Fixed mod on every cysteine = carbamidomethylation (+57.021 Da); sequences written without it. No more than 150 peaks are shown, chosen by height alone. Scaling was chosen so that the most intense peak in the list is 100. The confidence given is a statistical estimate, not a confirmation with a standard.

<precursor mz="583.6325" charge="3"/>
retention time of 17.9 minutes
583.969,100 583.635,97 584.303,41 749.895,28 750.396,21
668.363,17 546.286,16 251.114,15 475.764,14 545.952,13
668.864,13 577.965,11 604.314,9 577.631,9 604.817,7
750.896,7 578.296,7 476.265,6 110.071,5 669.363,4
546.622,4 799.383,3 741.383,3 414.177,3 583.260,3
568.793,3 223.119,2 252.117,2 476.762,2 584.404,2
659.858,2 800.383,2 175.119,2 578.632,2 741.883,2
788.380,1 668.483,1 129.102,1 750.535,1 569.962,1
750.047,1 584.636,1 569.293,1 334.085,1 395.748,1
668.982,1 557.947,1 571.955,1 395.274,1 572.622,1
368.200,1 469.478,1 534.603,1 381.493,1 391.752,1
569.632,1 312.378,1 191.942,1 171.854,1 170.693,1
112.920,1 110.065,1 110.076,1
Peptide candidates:
#1 (ac)-AHYKAADSKREQFR (99%)
Modified residues: acetylation on the N-terminus | Chemical formula: C76H117N25O23 | Error: +0.1 ppm | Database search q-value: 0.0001 | Source protein: c-Myc-binding protein (MYCBP, Q99417) | Protein's organism: Homo sapiens | Residues whose order the peaks leave open: A6-D7, S8-K9, R10-F13
Ion assignments:
110.071,imm H
175.119,y1
223.119,a2
251.114,b2
252.117,b2 13C
368.200,y5(2+)
414.177,b3
475.764,y7(2+)
476.265,y7(2+) 13C
476.762,y7(2+) 13C2
545.952,y13(3+)
546.286,y13(3+) 13C
546.622,y13(3+) 13C2
568.793,y9(2+)
569.293,y9(2+) 13C
577.631,precursor-H2O(3+)
577.965,precursor-NH3(3+)
578.296,precursor-NH3(3+) 13C
578.632,precursor-NH3(3+) 13C2
583.635,precursor(3+)
583.969,precursor(3+) 13C
584.303,precursor(3+) 13C2
584.636,precursor(3+) 13C3
604.314,y10(2+)
604.817,y10(2+) 13C
668.363,y11(2+)
668.864,y11(2+) 13C
669.363,y11(2+) 13C2
741.383,y12-NH3(2+)
741.883,y12-NH3(2+) 13C
749.895,y12(2+)
750.396,y12(2+) 13C
750.896,y12(2+) 13C2
799.383,b7
800.383,b7 13C

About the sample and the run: In terms of species, the sample is from Homo sapiens. Experimental condition: strain: HAP1; material: cells; genotype: ADO knockout, transfected with JUNB-FLAG plasmid; health: chronic myelogenous leukemia derived cell line; treatment: non-targeting control siRNA; dose: 25 nM siRNA; medium: IMDM; extract: JUNB-FLAG immunoprecipitation (Flag-Trap), Arg-C digest. The fragmentation method was HCD, and the measurements were made on Orbitrap Eclipse.